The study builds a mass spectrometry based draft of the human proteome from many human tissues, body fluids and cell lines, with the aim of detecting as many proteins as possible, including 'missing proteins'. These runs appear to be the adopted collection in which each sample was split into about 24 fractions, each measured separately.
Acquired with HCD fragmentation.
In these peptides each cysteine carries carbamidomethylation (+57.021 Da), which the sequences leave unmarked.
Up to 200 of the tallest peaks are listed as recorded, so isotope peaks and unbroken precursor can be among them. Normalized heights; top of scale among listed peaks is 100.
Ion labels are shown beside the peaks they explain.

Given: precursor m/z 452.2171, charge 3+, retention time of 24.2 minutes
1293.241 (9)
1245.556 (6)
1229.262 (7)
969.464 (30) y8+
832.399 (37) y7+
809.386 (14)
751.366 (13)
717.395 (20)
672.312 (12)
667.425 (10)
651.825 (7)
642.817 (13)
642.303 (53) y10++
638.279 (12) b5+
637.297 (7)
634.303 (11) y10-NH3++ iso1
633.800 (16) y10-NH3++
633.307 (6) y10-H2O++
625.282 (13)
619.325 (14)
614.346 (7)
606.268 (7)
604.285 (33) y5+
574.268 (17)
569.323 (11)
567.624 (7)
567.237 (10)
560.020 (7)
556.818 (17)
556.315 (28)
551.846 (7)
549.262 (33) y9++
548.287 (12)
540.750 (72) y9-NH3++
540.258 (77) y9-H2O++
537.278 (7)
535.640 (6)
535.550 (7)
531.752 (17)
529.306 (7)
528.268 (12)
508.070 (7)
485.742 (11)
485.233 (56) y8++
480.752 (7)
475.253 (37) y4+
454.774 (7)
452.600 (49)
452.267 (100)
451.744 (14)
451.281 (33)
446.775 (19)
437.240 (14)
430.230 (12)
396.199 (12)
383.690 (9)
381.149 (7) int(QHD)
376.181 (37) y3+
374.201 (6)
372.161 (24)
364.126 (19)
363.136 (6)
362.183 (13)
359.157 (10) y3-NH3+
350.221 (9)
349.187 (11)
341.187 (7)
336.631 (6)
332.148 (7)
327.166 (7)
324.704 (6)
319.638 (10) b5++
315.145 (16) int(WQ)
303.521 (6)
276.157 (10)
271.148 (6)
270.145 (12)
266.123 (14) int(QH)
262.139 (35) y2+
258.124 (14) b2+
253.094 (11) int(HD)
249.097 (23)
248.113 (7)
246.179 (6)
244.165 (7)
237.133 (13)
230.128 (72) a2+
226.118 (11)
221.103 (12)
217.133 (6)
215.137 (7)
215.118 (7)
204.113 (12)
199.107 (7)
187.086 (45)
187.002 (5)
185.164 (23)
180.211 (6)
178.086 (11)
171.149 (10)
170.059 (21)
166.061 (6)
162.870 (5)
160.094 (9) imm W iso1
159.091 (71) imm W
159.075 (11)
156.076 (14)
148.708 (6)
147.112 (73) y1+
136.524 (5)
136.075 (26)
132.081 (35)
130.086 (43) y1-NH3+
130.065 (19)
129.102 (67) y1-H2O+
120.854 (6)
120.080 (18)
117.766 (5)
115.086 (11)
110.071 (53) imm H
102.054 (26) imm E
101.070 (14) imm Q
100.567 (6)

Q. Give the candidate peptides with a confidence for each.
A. AWQHDLEVNDK
Posterior probability: 99%

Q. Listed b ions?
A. b2 and b5.

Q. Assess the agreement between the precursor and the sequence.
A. The calculated m/z is 452.2177, so the error is -1.4 ppm.

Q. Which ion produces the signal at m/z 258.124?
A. The signal at m/z 258.124 corresponds to b2+, namely the first 2 residues (AW), charge 1+.